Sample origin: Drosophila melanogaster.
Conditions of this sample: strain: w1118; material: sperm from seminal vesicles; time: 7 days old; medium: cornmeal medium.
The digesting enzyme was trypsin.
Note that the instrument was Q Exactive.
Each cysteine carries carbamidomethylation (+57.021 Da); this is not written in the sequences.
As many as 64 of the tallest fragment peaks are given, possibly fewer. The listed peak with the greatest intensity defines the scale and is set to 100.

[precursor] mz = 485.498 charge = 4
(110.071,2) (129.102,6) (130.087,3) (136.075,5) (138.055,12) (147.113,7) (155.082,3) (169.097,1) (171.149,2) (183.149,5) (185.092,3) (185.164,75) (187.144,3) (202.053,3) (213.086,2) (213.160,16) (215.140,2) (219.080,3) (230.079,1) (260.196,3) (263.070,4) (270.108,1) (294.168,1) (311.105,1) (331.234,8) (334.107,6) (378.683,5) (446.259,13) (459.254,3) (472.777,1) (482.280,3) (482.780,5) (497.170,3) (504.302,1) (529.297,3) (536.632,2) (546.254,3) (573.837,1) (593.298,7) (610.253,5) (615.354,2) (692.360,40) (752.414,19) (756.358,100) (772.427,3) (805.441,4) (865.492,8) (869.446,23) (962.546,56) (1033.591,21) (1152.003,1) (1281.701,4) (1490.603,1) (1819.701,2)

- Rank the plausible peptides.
  AM(+15.99)DPSSSTLAPLHRPGASK
Match probability: 99%
Not ruled out: none found

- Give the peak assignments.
  110.071: immonium H; 129.102: y1-H2O; 130.087: y1-NH3; 147.113: y1; 155.082: b2-CH4SO; 219.080: b2; 270.108: b3-CH4SO; 334.107: b3; 459.254: y5; 472.777: y9-H2O++; 504.302: int PLHR; 573.837: y11++; 615.354: y6; 752.414: y7; 865.492: y8; 962.546: y9; 1033.591: y10

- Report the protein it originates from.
  MIP06742p (C4JC98), residues 375 to 393; the same sequence is also encoded elsewhere (other genes: 1).

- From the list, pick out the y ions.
  y1, y5, y6, y7, y8, y9, y10 and y11.

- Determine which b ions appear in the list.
  b2 and b3.

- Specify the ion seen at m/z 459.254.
  At m/z 459.254: y5, corresponding to the last 5 residues (PGASK), charge 1+.